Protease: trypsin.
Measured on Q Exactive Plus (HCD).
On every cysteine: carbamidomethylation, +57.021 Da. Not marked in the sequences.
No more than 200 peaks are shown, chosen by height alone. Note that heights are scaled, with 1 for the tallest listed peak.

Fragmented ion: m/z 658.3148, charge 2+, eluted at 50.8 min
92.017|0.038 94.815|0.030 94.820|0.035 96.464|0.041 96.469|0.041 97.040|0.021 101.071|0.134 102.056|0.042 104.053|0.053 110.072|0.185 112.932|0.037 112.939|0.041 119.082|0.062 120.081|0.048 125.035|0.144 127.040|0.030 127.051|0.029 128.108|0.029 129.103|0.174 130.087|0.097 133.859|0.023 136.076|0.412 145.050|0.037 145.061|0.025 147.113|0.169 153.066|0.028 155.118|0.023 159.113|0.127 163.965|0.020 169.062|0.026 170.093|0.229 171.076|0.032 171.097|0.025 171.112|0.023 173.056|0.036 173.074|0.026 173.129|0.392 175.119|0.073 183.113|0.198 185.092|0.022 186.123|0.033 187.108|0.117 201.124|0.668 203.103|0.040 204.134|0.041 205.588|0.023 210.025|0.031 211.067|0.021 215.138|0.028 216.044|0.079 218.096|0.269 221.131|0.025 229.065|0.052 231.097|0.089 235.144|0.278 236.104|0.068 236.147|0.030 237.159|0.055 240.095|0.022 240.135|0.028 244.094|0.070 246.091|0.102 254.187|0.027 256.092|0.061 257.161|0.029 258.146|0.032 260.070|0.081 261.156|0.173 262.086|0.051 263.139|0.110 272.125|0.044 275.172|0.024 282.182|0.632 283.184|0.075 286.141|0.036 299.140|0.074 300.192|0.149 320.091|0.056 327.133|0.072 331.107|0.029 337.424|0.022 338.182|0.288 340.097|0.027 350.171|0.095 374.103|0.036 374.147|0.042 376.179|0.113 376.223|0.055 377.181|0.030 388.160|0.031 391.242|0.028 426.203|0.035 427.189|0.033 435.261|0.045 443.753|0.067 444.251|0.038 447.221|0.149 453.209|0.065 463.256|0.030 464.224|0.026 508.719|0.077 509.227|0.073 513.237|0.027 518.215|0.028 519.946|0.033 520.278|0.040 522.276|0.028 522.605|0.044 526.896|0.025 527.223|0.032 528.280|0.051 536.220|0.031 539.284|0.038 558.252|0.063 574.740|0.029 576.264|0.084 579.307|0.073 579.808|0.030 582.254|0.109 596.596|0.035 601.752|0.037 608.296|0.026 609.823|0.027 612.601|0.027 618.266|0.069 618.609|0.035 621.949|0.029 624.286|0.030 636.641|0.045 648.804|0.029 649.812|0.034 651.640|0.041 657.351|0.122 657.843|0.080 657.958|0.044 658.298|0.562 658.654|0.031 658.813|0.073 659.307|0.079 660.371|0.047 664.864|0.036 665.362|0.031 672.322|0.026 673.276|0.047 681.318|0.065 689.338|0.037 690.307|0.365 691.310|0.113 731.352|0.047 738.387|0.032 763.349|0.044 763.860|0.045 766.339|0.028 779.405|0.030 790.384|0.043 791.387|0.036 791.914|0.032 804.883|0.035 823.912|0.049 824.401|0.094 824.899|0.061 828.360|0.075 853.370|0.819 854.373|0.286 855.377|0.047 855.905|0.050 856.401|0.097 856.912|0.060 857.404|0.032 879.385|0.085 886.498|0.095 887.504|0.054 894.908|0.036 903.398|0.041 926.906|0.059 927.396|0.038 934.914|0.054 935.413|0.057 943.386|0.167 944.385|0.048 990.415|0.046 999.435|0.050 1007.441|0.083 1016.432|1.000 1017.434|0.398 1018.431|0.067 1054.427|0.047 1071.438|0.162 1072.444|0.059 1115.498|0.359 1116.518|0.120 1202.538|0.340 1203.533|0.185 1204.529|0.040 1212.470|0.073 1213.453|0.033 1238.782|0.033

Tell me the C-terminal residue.
Lysine, K.

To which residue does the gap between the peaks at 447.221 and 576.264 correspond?
The interval measures 129.043 and matches glutamate (E), residue mass 129.043.

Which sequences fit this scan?
ISVYYNEAN[+0.9840]GGK
Confidence: 99%

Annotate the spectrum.
  1016.43 y9+
  853.37 y8+
  201.12 b2+
  282.18 b3-H2O+
  136.08 imm Y
  1017.43 y9+ 13C
  173.13 a2+
  690.31 y7+
  1115.50 y10+
  1202.54 y11+
  854.37 y8+ 13C
  235.14 VY-CO internal
  183.11 b2-H2O+
  1203.53 y11+ 13C
  129.10 y1-H2O+
  261.16 y3+
  147.11 y1+
  300.19 b3+
  447.22 y5+
  187.11 y2-NH3+
  376.18 y4+
  691.31 y7+ 13C
  263.14 VY internal
  130.09 y1-NH3+
  350.17 SVY internal
  576.26 y6+
  508.72 y9++
  283.18 b3-H2O+ 13C
  299.14 YY-CO internal
  327.13 YY internal
  244.09 NE internal
  1018.43 y9+ 13C2
  558.25 y10++
  855.38 y8+ 13C2
  673.28 y7-NH3+
  435.26 a4+
  102.06 imm E
  204.13 y2+
  1204.53 y11+ 13C2
  173.06 N[+0.9840]G internal
  426.20 VYY internal
  427.19 y8++
  186.12 y2-H2O+
  463.26 b4+
  377.18 y4+ 13C
  236.15 VY-CO internal 13C
  513.24 SVYY internal
  145.06 N[+0.9840]G-CO internal

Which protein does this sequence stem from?
Tubulin beta chain (WBGene00273840, A0A2A6B8S3, Pristionchus pacificus), residues 89 to 100.

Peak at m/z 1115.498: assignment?
m/z 1115.498 represents y10+, namely the last 10 residues (VYYNEANGGK), charge 1+.

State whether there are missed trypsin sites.
No, none.

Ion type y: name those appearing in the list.
y1, y2, y3, y4, y5, y6, y7, y8, y9, y10 and y11.